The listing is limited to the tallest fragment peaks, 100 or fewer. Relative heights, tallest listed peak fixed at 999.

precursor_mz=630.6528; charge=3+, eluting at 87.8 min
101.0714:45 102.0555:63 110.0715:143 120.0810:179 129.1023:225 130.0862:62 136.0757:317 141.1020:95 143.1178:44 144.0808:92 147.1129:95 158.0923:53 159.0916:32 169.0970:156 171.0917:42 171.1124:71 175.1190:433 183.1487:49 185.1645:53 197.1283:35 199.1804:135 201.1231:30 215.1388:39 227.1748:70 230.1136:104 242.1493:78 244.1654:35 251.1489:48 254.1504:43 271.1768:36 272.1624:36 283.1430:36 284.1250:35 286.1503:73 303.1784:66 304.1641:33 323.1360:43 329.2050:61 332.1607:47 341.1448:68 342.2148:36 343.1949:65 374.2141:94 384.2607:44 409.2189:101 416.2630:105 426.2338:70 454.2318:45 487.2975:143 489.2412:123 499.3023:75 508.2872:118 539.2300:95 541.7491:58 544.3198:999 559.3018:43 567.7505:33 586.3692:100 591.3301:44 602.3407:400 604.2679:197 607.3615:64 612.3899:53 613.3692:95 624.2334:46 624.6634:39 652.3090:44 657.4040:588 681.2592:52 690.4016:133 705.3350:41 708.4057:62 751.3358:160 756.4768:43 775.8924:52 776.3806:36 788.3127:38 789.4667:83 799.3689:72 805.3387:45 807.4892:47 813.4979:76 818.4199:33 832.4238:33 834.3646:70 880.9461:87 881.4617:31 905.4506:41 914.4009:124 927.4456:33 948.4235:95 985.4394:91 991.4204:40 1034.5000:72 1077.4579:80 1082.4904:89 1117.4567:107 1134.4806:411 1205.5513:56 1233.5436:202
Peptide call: (-17.03)-QATGINHENEGVLGAIQR
Confidence: almost certain
Close rivals: none found
Mods: cyclisation to pyroglutamate on the N-terminus; Calculated monoisotopic mass: 1888.9391 Da; Precursor error: -1.4 ppm; Backbone bonds with an ion: 14 of 17; Residues whose order the peaks leave open: Q1-T3, N6-H7
Fragment assignments: {"y(5)": 544.3198, "y(6)": 657.4040, "y(1)": 175.1190, "b(11)": 1134.4806, "b(12)": 1233.5436, "imm(H)": 110.0715, "y(4)": 487.2975, "b(11)-NH3": 1117.4567, "y(3)": 416.2630, "int(ATG)": 230.1136, "b(9)": 948.4235, "b(10)²⁺": 539.2300, "y(17)-H2O²⁺": 880.9461, "b(10)": 1077.4579, "int(IQ)": 242.1493, "y(8)": 813.4979, "y(2)-NH3": 286.1503, "int(GI)": 171.1124, "b(8)": 834.3646, "a(5)": 426.2338, "b(4)": 341.1448, "y(2)": 303.1784, "int(ATGI)": 343.1949, "imm(E)": 102.0555, "y(6)²⁺": 329.2050, "a(12)": 1205.5513, "y(1)-NH3": 158.0923, "imm(Q)": 101.0714, "b(5)": 454.2318, "int(GI-CO)": 143.1178, "y(7)": 756.4768, "int(TGI-H2O)": 254.1504, "b(4)-H2O": 323.1360, "b(7)": 705.3350, "int(TGI)": 272.1624, "b(3)": 284.1250, "b(11)²⁺": 567.7505, "y(17)-NH3²⁺": 881.4617}

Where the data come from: Sample from Mus musculus. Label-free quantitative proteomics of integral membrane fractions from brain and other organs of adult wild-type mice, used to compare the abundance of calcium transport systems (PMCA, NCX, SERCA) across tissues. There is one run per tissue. Sample details: genotype: wild type; material: lung; extract: integral membrane fraction (carbonate-extracted); time: adult. Enzyme used for proteolysis: trypsin.